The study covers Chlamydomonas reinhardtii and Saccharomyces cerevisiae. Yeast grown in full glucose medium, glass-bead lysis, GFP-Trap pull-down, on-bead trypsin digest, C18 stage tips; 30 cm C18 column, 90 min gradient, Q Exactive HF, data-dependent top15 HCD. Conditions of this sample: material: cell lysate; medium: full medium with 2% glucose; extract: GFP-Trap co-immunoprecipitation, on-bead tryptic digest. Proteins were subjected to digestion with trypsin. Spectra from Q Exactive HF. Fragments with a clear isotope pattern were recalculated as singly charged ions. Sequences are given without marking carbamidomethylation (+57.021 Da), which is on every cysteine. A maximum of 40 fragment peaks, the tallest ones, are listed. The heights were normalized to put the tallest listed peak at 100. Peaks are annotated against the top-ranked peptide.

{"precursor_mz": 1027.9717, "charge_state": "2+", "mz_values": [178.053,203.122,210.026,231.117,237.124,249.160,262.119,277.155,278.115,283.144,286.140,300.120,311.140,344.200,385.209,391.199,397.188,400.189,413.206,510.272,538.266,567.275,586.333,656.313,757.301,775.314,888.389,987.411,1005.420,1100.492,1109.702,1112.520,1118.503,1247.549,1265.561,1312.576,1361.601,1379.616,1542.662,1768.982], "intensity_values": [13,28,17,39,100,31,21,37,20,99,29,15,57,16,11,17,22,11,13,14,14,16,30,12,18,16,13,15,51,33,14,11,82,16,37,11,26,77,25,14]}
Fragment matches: y2 +FA = 237.124 | y3 +Y = 400.189 | b2 +MV = 231.117 | b3 +L = 344.200 | b10 = 1005.420 | b11 +I = 1118.503 | b12 +F = 1265.561 | b14 +GG = 1379.616 | b7-H2O = 656.313 | b10-H2O = 987.411 | b11-H2O = 1100.492 | b14-H2O = 1361.601 | a2 = 203.122 | internal YL-CO = 249.160 | internal FGG = 262.119 | internal YL = 277.155 | internal GGY = 278.115 | internal YF-CO = 283.144 | internal YF = 311.140 | internal GGYL = 391.199
Peptide: MVLSGEGSDEIFGGYLYFA, 99%
Theoretical neutral mass: 2053.9343 Da
Mass error: -2.6 ppm
Matched intensity: 71%
Bonds covered: 8 of 18
Termini: one end was not made by the enzyme
Order not fixed by the main ion series: M1-V2, S4-E10, Y15-L16, F18-A19